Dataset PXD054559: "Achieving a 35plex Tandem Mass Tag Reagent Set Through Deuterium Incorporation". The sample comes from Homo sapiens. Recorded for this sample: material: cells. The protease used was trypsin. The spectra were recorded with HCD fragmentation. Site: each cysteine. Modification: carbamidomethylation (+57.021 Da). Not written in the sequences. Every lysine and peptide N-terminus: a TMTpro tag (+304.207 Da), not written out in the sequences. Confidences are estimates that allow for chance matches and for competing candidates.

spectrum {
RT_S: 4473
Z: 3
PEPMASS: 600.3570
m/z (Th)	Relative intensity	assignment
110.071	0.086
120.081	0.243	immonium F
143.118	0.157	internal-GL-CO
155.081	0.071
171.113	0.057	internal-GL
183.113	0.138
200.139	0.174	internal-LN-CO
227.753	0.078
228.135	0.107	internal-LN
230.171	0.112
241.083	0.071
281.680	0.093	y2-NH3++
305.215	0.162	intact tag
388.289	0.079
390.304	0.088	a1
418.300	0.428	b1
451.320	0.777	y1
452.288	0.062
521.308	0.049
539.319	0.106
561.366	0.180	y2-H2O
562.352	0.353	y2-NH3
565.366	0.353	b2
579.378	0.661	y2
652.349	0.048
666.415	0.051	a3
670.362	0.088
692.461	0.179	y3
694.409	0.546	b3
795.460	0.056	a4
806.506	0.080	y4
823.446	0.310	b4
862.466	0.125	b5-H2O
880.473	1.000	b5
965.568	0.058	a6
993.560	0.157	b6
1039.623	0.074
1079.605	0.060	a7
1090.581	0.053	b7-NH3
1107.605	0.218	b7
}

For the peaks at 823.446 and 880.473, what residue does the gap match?
The two peaks differ by 57.027; this matches glycine (G), residue mass 57.021.

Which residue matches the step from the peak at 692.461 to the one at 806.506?
The spacing comes out at 114.045. That corresponds to asparagine (N), residue mass 114.043.

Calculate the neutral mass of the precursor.
Mass (neutral) 1798.049 Da, computed as (m/z − 1.00728) × 3.

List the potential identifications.
LFEEGLNIQK
Probability: 0.99
Other possibilities: none

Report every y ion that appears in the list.
y1, y2, y3 and y4.

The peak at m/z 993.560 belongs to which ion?
m/z 993.560 is b6: the first 6 residues (LFEEGL), charge 1+.

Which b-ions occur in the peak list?
b1, b2, b3, b4, b5, b6 and b7.